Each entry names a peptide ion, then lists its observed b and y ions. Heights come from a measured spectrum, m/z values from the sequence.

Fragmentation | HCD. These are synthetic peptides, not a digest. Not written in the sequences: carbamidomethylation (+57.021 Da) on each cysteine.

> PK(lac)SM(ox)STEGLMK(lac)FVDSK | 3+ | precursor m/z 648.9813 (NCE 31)
147.113 100 y1
193.108 3 b3^2
234.145 66 y2
266.625 5 b4^2
298.176 21 b2
310.141 4 b5^2
349.172 52 y3
360.665 1 b6^2
385.208 8 b3
398.216 13 y6^2
425.187 1 b7^2
448.240 32 y4
453.697 5 b8^2
463.736 18 y7^2
532.244 32 b4
548.789 4 y9^2
575.760 1 b10^2
595.309 56 y5
619.276 20 b5
675.818 2 b11^2
707.350 11 y12^2
720.323 29 b6
795.425 62 y6
849.366 16 b7
856.400 3 b14^2
906.387 26 b8
924.442 1 y15^2
926.465 49 y7
1019.471 13 b9
1039.549 2 y8
1096.571 15 y9
1150.512 8 b10
1225.613 7 y10

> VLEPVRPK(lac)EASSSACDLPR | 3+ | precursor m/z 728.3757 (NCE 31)
175.119 9 y1
213.160 100 b2
272.172 10 y2
330.660 1 y5^2
342.202 15 b3
385.256 30 y3
439.255 2 b4
500.283 10 y4
538.324 1 b5
596.340 5 b10^2
660.313 2 y5
694.425 5 b6
726.888 1 b13^2
762.407 1 b14^2
991.594 1 b8
1120.636 1 b9
1191.673 2 b10
1278.705 2 b11
1523.806 1 b14

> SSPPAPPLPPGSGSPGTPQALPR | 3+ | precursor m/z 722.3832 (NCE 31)
175.071 2 b2
175.119 100 y1
272.124 3 b3
272.172 24 y2
341.206 9 y6^2
369.177 15 b4
391.730 3 y7^2
440.214 12 b5
456.293 12 y4
468.767 39 y9^2
537.267 8 b6
634.320 3 b7
661.347 7 y14^2
681.404 29 y6
709.873 73 y15^2
747.404 33 b8
782.452 4 y7
839.473 10 y8
844.456 1 b9
863.468 28 y18^2
936.526 29 y9
941.509 1 b10
1023.558 2 y10
1085.563 1 b12
1167.612 1 y12
1224.633 4 y13
1321.686 16 y14
1418.739 2 y15

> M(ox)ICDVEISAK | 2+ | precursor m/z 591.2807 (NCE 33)
147.113 77 y1
218.150 39 y2
261.127 40 b2
305.182 100 y3
418.266 64 y4
547.309 62 y5
646.377 53 y6
761.404 86 y7
1035.448 4 b9

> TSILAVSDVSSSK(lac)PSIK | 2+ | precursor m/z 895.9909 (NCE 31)
147.113 30 y1
189.087 6 b2
260.197 10 y2
302.171 35 b3
347.229 4 y3
415.255 22 b4
444.282 100 y4
486.292 12 b5
585.361 7 b6
644.398 11 y5
672.393 3 b7
731.430 3 y6
745.409 4 y14^2
787.420 3 b8
818.462 30 y7
905.494 40 y8
973.520 10 b10
1004.562 15 y9
1119.589 26 y10
1147.584 2 b12
1206.621 93 y11
1305.690 40 y12
1376.727 31 y13
1531.785 6 b15

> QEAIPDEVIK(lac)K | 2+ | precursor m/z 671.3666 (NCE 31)
147.113 19 y1
258.108 23 b2
329.146 49 b3
347.229 34 y2
442.230 14 b4
450.755 22 y7^2
460.313 14 y3
559.381 10 y4
598.314 1 b10^2
654.309 14 b6
688.424 13 y5
803.451 4 y6
882.420 1 b8
900.504 100 y7
995.504 1 b9
1013.588 5 y8
1084.625 9 y9
1213.667 2 y10

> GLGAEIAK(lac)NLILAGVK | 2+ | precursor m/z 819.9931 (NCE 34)
147.113 88 y1
171.113 59 b2
228.134 96 b3
246.181 14 y2
299.171 28 b4
303.203 27 y3
374.240 45 y4
428.214 26 b5
487.324 93 y5
600.408 29 y6
713.492 20 y7
827.535 47 y8
1027.651 58 y9
1098.688 100 y10
1211.772 49 y11
1340.815 19 y12

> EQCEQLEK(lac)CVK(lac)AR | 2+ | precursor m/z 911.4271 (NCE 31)
175.119 57 y1
246.156 86 y2
258.108 44 b2
446.272 100 y3
545.341 48 y4
824.371 1 b12^2
1147.614 1 y8

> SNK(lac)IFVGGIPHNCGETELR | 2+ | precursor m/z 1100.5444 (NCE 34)
175.119 7 y1
288.203 12 y2
402.198 100 b3
515.282 21 b4
518.293 7 y4
662.351 6 b5
704.357 5 y6
761.419 3 b6
875.462 4 b8
1382.648 4 y12
1439.670 14 y13